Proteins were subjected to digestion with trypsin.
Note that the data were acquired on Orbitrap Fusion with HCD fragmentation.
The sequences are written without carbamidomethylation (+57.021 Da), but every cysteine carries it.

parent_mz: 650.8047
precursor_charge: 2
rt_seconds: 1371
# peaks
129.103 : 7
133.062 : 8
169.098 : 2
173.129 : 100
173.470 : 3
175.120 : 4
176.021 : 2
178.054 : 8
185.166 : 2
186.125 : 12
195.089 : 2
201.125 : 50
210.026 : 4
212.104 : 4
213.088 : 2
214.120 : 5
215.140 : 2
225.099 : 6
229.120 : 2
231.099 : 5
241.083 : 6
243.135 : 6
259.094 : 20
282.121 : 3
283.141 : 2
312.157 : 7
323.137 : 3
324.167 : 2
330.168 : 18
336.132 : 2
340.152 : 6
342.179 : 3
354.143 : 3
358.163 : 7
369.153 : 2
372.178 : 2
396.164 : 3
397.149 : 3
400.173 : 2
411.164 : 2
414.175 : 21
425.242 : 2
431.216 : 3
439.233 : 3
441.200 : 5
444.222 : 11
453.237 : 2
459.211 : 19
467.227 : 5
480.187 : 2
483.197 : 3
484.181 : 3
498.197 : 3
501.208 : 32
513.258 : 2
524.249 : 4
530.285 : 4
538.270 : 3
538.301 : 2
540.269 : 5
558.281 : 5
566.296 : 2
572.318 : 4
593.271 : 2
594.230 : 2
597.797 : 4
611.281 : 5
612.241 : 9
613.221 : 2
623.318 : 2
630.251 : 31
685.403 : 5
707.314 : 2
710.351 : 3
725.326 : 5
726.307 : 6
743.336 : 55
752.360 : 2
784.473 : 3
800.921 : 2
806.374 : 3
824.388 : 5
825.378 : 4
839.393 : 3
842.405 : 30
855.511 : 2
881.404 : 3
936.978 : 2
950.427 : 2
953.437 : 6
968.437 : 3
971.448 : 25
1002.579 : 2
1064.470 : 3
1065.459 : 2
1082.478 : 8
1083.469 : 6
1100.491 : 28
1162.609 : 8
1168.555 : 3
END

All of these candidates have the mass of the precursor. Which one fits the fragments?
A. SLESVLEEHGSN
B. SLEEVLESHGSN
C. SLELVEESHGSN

(B)

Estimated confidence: almost certain, 99%
What each peak is:
133.062 y1
414.175 y4
501.208 y5
630.251 y6
743.336 y7
842.405 y8
971.448 y9
1100.491 y10
201.125 b2
330.168 b3
459.211 b4
558.281 b5
1168.555 b11
396.164 y4-H2O
397.149 y4-NH3
483.197 y5-H2O
484.181 y5-NH3
612.241 y6-H2O
613.221 y6-NH3
725.326 y7-H2O
726.307 y7-NH3
824.388 y8-H2O
825.378 y8-NH3
953.437 y9-H2O
1082.478 y10-H2O
1083.469 y10-NH3
312.157 b3-H2O
441.200 b4-H2O
540.269 b5-H2O
173.129 a2
431.216 a4
530.285 a5
195.089 HG internal
215.140 LE-CO internal
225.099 SH internal
229.120 EV internal
231.099 EE-CO internal
241.083 EE-H2O internal
243.135 LE internal
259.094 EE internal
282.121 SHG internal
336.132 ESH-H2O internal
340.152 EEV-H2O internal
354.143 ESH internal
358.163 EEV internal
369.153 SHGS internal
372.178 LEE internal
411.164 ESHG internal
467.227 LESH internal